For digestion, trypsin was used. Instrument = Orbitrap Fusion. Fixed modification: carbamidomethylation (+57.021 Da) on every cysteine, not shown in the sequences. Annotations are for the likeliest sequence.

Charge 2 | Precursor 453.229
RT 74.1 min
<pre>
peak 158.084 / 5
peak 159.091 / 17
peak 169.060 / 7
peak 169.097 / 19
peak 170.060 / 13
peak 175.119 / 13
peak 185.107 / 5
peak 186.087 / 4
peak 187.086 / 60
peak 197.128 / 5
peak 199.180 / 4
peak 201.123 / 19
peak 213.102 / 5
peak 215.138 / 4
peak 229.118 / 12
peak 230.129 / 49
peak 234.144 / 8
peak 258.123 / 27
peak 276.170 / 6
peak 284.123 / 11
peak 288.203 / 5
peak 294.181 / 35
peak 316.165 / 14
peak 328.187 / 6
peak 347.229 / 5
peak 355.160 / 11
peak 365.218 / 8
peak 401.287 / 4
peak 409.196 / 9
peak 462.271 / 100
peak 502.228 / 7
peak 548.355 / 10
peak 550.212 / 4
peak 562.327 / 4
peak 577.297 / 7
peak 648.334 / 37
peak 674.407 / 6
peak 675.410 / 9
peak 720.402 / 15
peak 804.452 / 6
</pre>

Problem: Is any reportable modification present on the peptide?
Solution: None to report.

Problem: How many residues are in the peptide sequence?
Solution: A total of 8 residues.

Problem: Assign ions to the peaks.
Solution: {"y2 +FK": 294.181, "y3 +A": 365.218, "y4 +P": 462.271, "y5 +D": 577.297, "y6 +A": 648.334, "b2 +AW": 258.123, "y2-H2O": 276.170, "y7-NH3++": 409.196, "a2": 230.129, "internal PA": 169.097, "internal ADP": 284.123, "internal PAF": 316.165, "internal ADPA": 355.160, "Imm-W": 159.091}

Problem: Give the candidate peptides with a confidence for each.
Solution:
#1 AWADPAFK - 0.99

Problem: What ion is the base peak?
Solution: Ion y4 is the peak at m/z 462.271: the last 4 residues (PAFK), charge 1+.

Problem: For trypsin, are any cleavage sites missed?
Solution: No.

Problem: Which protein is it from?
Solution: nitrile hydratase (nthA, Q5LTU8, Ruegeria pomeroyi), residues 62 to 69.

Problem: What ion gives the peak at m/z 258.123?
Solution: The ion b2 accounts for m/z 258.123: the first 2 residues (AW), charge 1+.